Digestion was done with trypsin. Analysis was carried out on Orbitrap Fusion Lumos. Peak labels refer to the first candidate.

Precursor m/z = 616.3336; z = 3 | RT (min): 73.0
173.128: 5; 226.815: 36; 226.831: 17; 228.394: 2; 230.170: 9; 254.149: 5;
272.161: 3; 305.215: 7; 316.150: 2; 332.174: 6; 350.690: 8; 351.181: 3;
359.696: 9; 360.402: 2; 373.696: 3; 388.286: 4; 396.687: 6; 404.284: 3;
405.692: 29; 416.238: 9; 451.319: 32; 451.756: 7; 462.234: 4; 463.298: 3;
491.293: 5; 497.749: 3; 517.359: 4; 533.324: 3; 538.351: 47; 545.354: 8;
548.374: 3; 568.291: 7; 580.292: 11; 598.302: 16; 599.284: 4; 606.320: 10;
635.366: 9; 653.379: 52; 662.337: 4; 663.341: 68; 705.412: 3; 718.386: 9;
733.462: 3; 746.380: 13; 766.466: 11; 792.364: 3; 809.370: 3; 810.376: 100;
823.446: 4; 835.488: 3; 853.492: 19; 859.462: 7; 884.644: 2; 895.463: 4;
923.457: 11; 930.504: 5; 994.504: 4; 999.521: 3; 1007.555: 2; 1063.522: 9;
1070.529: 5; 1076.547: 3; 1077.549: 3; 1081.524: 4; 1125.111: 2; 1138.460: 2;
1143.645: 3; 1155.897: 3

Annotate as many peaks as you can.
| m/z | ion |
|---|---|
| 451.319 | y1 |
| 538.351 | y2 |
| 653.379 | y3 |
| 766.466 | y4 |
| 853.492 | y5 |
| 491.293 | b1 |
| 606.320 | b2 |
| 663.341 | b3 |
| 810.376 | b4 |
| 923.457 | b5 |
| 994.504 | b6 |
| 1081.524 | b7 |
| 635.366 | y3-18 |
| 835.488 | y5-18 |
| 746.380 | b4-64 |
| 792.364 | b4-18 |
| 859.462 | b5-64 |
| 930.504 | b6-64 |
| 1063.522 | b7-18 |
| 463.298 | a1 |
| 895.463 | a5 |
| 254.149 | int(LAS-18) |
| 272.161 | int(LAS) |
| 316.150 | int(SLD) |
| 305.215 | cleaved tag |

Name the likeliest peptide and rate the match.
(+304.21)-WDGM(+15.99)LASLDSK(+304.21) 0.99

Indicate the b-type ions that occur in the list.
b1, b2, b3, b4, b5, b6 and b7.

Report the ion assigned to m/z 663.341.
m/z 663.341, ion b3, the first 3 residues (WDG), charge 1+.

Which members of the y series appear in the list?
y1, y2, y3, y4 and y5.

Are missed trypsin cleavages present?
No, none.